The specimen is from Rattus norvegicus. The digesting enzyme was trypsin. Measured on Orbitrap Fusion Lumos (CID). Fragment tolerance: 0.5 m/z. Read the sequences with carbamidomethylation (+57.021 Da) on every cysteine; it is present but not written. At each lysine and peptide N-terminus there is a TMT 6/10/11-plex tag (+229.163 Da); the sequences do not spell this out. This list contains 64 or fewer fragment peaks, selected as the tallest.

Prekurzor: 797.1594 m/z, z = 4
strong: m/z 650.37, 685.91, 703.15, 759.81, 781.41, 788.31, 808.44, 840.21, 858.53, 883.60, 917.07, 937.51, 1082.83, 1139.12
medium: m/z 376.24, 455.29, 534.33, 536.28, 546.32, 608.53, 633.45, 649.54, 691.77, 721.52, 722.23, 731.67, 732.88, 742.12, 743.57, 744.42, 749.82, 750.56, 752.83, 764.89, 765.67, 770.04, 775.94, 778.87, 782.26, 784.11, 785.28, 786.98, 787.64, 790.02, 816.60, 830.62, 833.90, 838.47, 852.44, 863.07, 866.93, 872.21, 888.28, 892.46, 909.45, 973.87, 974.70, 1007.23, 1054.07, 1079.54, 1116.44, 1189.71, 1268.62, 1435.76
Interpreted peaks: 376.24 [y1], 455.29 [y6^2+], 536.28 [y2], 650.37 [y3], 721.52 [y4], 742.12 [y11^2+], 808.44 [y5], 852.44 [b11^2+], 892.46 [y6-17], 909.45 [y6], 917.07 [b12^2+], 973.87 [b13^2+], 1054.07 [b14^2+], 1079.54 [y8], 1082.83 [b15^2+], 1139.12 [b16^2+], 1268.62 [b19^2+]
Best hit: DSACQLESLKLENCGITSANCK (99%)
Precursor error: -1.6 ppm
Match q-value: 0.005